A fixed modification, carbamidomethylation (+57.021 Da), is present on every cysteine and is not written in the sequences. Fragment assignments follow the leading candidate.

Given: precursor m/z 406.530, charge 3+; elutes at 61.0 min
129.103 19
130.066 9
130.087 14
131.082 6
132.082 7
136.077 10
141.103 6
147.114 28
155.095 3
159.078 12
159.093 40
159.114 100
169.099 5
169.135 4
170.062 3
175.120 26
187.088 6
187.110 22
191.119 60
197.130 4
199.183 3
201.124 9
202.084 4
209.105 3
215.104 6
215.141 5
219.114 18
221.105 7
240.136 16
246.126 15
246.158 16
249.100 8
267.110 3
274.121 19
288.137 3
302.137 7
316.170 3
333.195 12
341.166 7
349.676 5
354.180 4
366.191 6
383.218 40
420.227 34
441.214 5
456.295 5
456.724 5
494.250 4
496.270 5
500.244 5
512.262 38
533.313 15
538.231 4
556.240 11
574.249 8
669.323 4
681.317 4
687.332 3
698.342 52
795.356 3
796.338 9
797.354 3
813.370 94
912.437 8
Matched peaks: 175.120 (y1) | 246.158 (y2) | 383.218 (y3) | 512.262 (y4) | 698.342 (y5) | 349.676 (y5++) | 813.370 (y6) | 912.437 (y7) | 456.724 (y7++) | 500.244 (y8++) | 219.114 (b2) | 366.191 (y3-NH3) | 494.250 (y4-H2O) | 681.317 (y5-NH3) | 341.166 (y5-NH3++) | 795.356 (y6-H2O) | 796.338 (y6-NH3) | 288.137 (b3-H2O) | 191.119 (a2) | 131.082 (int AS-CO) | 159.078 (int AS) | 159.114 (int SV-CO) | 169.099 (int SV-H2O) | 187.110 (int SV) | 209.105 (int HA) | 215.104 (int VD) | 249.100 (int EH-H2O) | 267.110 (int EH) | 302.137 (int SVD) | 159.093 (Imm-W)
Suggested sequence: FASVDWEHAR
Estimated confidence: 99%
PTMs: none
Monoisotopic mass: 1216.5625 Da
Bonds covered: 8 of 9
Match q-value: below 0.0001
Further peaks fit a co-eluting peptide: EKNSDLISWK, charge 3, m/z 407.22; its peaks: 147.114 (y1) | 333.195 (y2) | 420.227 (y3) | 533.313 (y4) | 574.249 (b5) | 687.332 (b6)

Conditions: Species sampled: Bombyx mori. Conditions of this sample: material: whole animal; time: egg, freshly laid (white); stage: egg. Digestion of the proteins employed trypsin. Spectra from Orbitrap Exploris 480, fragmentation method HCD.